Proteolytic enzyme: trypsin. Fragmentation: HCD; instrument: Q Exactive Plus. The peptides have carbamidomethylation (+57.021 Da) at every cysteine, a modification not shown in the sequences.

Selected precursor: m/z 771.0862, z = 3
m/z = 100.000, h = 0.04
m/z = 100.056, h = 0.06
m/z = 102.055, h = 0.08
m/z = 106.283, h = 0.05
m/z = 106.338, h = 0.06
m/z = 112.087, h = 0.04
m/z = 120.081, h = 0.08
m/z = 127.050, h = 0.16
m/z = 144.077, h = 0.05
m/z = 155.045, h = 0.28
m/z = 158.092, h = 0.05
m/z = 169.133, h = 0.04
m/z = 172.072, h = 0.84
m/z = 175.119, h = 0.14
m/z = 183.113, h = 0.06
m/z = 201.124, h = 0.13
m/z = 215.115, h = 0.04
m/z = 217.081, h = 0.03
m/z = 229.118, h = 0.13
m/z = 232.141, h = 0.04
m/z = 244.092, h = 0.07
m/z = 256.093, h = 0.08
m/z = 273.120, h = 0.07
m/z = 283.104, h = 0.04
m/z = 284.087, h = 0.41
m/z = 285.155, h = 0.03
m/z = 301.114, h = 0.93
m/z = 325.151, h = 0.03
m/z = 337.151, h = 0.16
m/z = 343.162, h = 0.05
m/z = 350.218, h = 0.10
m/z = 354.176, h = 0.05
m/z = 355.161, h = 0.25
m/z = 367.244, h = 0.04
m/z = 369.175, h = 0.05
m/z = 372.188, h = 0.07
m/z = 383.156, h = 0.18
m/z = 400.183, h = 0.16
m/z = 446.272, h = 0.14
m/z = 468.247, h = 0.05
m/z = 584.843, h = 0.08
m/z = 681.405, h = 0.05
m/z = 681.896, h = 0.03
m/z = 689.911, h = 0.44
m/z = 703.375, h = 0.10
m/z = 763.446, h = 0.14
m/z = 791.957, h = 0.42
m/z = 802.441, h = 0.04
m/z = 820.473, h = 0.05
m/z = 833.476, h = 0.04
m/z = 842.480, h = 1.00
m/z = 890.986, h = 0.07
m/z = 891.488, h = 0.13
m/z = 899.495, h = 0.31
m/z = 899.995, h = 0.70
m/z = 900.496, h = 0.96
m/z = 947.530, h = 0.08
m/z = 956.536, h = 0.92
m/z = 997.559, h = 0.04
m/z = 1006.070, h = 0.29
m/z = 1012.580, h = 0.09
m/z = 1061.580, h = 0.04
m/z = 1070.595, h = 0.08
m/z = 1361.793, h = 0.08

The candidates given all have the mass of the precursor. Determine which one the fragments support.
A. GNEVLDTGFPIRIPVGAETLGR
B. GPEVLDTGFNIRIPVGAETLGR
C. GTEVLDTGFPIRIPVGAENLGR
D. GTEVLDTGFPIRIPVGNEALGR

GNEVLDTGFPIRIPVGAETLGR, candidate A. b and y ion matches: 19 for A, 8 for B, 3 for C and 3 for D.

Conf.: very strong, 99%
Marked peaks: 842.480 is y16 2+; 900.496 is y17 2+ isotope; 301.114 is b3; 956.536 is y18 2+; 172.072 is b2; 899.995 is y17 2+; 689.911 is y13 2+; 791.957 is y15 2+; 284.087 is b3-NH3; 899.495 is y9; 1006.070 is y19 2+; 155.045 is b2-NH3; 383.156 is b4-NH3; 400.183 is b4; 446.272 is y4; 763.446 is y14 2+; 175.119 is y1; 229.118 is internal-EV; 201.124 is internal-EV-CO; 891.488 is y17-NH3 2+; 703.375 is y7; 1012.580 is y10; 102.055 is E immonium; 947.530 is y18-H2O 2+; 584.843 is y11 2+; 1070.595 is y20 2+; 1361.793 is y13-NH3; 120.081 is F immonium; 273.120 is a3; 244.092 is internal-NE; 890.986 is y17-H2O 2+; 372.188 is a4; 681.405 is y13-NH3 2+; 144.077 is a2; 158.092 is y1-NH3; 343.162 is internal-NEV; 367.244 is internal-PIR; 833.476 is y16-H2O 2+; 112.087 is R-NH3 immonium; 283.104 is b3-H2O; 215.115 is y2-NH3; 232.141 is y2; 997.559 is y19-NH3 2+; 802.441 is y8; 1061.580 is y20-H2O 2+; 325.151 is internal-NEV-H2O; 217.081 is internal-DT